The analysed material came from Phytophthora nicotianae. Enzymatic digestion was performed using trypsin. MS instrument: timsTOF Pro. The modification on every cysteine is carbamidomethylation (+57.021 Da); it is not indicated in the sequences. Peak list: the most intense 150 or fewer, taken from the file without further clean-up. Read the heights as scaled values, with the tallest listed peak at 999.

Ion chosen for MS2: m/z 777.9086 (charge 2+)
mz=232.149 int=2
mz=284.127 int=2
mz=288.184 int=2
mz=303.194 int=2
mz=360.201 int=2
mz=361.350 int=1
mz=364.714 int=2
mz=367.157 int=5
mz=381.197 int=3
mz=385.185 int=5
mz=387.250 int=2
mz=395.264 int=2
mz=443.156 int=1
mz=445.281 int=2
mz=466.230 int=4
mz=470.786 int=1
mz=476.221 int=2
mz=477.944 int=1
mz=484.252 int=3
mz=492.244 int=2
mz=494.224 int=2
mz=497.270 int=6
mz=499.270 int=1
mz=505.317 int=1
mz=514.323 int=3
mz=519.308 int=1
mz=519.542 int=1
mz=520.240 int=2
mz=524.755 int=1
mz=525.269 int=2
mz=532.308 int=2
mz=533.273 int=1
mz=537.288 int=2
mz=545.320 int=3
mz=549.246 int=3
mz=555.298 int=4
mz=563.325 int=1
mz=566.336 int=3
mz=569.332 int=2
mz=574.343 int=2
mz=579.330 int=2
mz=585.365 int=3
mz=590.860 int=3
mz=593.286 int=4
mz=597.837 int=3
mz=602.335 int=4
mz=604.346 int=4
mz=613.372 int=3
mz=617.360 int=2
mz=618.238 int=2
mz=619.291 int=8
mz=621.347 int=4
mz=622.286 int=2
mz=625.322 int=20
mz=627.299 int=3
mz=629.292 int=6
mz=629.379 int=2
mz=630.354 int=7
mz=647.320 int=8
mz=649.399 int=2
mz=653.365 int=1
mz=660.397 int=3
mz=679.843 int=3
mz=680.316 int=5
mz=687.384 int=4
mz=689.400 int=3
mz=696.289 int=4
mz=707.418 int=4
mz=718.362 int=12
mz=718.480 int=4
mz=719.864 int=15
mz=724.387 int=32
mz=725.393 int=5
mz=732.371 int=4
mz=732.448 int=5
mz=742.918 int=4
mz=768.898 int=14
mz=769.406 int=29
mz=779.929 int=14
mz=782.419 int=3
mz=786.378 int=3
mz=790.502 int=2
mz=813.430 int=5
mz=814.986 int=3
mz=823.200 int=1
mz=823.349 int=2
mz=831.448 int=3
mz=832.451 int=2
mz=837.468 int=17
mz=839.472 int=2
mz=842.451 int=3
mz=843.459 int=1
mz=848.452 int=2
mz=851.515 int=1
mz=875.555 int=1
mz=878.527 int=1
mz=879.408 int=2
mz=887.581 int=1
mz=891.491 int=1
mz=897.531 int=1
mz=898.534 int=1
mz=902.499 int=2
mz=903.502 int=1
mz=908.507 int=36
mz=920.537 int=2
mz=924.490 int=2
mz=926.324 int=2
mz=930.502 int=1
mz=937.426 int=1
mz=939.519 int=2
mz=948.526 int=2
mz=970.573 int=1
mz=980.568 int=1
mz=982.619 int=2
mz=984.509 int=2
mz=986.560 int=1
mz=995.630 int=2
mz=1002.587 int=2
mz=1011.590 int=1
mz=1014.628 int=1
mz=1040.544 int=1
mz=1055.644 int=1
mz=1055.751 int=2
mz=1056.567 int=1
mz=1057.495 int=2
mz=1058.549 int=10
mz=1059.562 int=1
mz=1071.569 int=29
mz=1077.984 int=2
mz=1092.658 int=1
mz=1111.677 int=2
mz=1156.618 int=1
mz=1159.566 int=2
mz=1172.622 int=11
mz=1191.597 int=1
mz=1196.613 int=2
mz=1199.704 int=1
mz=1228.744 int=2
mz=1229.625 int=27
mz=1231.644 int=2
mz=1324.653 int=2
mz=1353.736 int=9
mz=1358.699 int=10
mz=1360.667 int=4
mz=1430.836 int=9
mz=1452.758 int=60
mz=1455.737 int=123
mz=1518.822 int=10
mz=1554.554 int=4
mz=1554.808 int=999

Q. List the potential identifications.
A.
1. VPEGTYALVQHQGR	confident

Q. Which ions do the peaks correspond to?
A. 284.127 -> int. PEG, 360.201 -> y3, 466.230 -> b5-H2O, 625.322 -> y5, 629.292 -> b6-H2O, 679.843 -> y12^2, 719.864 -> y13-NH3^2, 724.387 -> y6, 725.393 -> y6+i, 768.898 -> prec-H2O^2, 837.468 -> y7, 891.491 -> y8-NH3, 902.499 -> a9, 903.502 -> a9+i, 908.507 -> y8, 930.502 -> b9, 1040.544 -> b10-H2O, 1058.549 -> b10, 1071.569 -> y9, 1172.622 -> y10, 1229.625 -> y11, 1358.699 -> y12, 1455.737 -> y13, 1554.808 -> prec

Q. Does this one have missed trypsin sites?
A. Zero missed sites.